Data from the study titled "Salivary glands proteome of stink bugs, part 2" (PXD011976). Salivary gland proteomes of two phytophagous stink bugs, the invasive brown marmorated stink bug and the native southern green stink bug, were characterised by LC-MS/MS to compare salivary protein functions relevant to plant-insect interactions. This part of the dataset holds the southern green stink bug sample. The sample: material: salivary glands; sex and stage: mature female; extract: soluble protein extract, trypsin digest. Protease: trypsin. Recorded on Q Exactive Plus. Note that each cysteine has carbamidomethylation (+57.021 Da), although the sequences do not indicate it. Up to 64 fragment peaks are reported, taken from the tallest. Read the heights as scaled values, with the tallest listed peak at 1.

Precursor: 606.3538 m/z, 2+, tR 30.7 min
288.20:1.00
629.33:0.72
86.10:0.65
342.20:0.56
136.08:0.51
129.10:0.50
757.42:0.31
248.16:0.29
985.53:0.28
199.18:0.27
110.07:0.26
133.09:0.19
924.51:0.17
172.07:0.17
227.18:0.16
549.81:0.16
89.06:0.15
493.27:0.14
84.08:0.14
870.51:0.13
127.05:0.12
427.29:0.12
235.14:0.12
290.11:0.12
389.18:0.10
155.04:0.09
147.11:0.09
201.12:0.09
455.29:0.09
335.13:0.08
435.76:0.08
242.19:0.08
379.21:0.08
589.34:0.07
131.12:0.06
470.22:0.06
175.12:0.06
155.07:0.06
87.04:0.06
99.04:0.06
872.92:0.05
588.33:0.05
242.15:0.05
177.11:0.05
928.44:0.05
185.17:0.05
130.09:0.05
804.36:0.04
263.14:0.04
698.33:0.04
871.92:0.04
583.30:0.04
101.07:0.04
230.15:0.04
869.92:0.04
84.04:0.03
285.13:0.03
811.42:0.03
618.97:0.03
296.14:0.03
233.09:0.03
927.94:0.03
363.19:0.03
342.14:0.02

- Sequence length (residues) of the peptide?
  10 residues in total.

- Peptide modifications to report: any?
  None.

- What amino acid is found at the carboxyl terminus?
  R = arginine.

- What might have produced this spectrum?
  - ILDIKPEDLR [firm]

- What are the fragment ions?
  84.04 is Imm-E-H2O, 84.08 is Imm-K-NH3, 86.10 is Imm-L/I, 175.12 is y1, 199.18 is a2, 227.18 is b2, 242.19 is int. IK, 288.20 is y2, 342.20 is b3, 379.21 is y6++, 427.29 is a4, 435.76 is y7++, 455.29 is b4, 470.22 is int. KPED, 493.27 is y8++, 549.81 is y9++, 629.33 is y5, 757.42 is y6, 870.51 is y7, 924.51 is b8, 985.53 is y8

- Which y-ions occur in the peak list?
  y1, y2, y5, y6, y7, y8 and y9.